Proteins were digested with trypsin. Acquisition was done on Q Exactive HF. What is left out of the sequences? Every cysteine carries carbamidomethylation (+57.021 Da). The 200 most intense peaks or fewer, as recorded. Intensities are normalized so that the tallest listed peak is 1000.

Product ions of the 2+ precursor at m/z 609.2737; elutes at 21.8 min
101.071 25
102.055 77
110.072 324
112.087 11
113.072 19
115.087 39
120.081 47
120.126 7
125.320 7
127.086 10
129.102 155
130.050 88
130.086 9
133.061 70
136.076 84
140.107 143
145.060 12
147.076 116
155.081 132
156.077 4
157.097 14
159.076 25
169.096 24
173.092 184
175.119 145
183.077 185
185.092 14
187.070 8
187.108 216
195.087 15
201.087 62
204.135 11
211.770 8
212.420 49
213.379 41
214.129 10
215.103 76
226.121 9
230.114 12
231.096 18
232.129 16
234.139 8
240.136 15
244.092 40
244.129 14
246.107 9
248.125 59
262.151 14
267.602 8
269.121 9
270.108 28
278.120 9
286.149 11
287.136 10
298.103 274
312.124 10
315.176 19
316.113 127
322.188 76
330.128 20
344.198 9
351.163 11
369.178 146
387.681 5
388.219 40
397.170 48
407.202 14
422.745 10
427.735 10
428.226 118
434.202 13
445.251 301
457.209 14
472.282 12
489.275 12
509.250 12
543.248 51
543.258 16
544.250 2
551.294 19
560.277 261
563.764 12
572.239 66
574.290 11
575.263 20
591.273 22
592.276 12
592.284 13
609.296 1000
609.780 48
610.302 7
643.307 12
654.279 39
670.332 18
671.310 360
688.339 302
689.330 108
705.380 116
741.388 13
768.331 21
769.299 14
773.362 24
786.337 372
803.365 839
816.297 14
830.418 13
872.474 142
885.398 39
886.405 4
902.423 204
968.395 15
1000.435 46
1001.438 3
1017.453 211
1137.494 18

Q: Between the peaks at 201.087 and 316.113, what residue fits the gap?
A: The gap is 115.026, which matches aspartate (D), residue mass 115.027.

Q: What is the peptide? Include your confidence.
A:
1. EADVDQDGRVN, 99%

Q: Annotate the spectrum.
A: y_1+ (133.061); y_2+ (232.129); y_4+ (445.251); y_5+ (560.277); y_6+ (688.339); y_7+ (803.365); y_8+ (902.423); y_9+ (1017.453); b_2+ (201.087); b_3+ (316.113); b_10++ (543.248); y_2-NH3+ (215.103); y_4-NH3+ (428.226); y_6-H2O+ (670.332); y_6-NH3+ (671.310); y_7-NH3+ (786.337); y_8-NH3+ (885.398); y_9-NH3+ (1000.435); b_2-H2O+ (183.077); b_3-H2O+ (298.103); b_4-H2O+ (397.170); b_9-H2O+ (968.395); a_1+ (102.055); a_2+ (173.092); internal AD-CO (159.076); internal AD (187.070); internal GR (214.129); internal DQ (244.092); internal DVD (330.128); imm(Q) (101.071); imm(R-NH3) (112.087); y_8-NH3+ 13C (886.405); y_9-NH3+ 13C (1001.438)

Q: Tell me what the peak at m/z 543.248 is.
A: m/z 543.248 is identified as b_10++, representing the first 10 residues (EADVDQDGRV), charge 2+.